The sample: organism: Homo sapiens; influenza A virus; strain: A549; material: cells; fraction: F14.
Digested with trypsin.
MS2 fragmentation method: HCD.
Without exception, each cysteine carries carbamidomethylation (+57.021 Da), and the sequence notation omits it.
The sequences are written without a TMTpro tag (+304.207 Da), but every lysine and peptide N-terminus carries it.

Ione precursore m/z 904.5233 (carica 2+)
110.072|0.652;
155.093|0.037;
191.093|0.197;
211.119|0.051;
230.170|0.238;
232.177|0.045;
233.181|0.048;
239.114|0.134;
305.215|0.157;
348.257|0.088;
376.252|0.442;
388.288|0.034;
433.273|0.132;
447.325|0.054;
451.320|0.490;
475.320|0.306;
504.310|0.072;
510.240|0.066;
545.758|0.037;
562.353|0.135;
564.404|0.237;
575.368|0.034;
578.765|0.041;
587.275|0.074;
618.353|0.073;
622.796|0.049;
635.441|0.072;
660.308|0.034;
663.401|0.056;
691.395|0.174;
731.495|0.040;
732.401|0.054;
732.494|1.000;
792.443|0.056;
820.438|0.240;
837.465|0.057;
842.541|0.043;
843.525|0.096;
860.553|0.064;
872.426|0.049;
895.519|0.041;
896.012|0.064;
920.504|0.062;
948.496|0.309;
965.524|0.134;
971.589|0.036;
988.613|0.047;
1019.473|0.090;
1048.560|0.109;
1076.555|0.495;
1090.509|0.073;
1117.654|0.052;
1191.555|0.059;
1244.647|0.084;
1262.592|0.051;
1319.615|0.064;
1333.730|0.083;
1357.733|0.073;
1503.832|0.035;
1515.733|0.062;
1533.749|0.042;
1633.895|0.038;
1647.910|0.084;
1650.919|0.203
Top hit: AVSEEQQPALK, 0.99
Formula: C67[13C]14H136N16[15N]4O25
Calculated mass: 1807.0337 Da
Precursor mass error: -0.9 ppm
Explained intensity: 61%
Bonds covered: 10 of 10
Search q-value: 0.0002
Source protein: ATP-binding cassette sub-family F member 1 (ABCF1, Q8NE71)
Measured neutral mass: 1807.032 Da
Fragment matches: 305.215: cleaved tag; 348.257: a1; 376.252: b1; 447.325: a2; 451.320: y1; 475.320: b2; 562.353: b3; 564.404: y2; 635.441: y3; 663.401: a4; 691.395: b4; 732.494: y4; 792.443: a5; 820.438: b5; 843.525: y5-NH3; 860.553: y5; 895.519: precursor-H2O++; 896.012: precursor-NH3++; 920.504: a6; 948.496: b6; 971.589: y6-NH3; 988.613: y6; 1048.560: a7; 1076.555: b7; 1117.654: y7; 1244.647: b9; 1333.730: y9; 1357.733: b10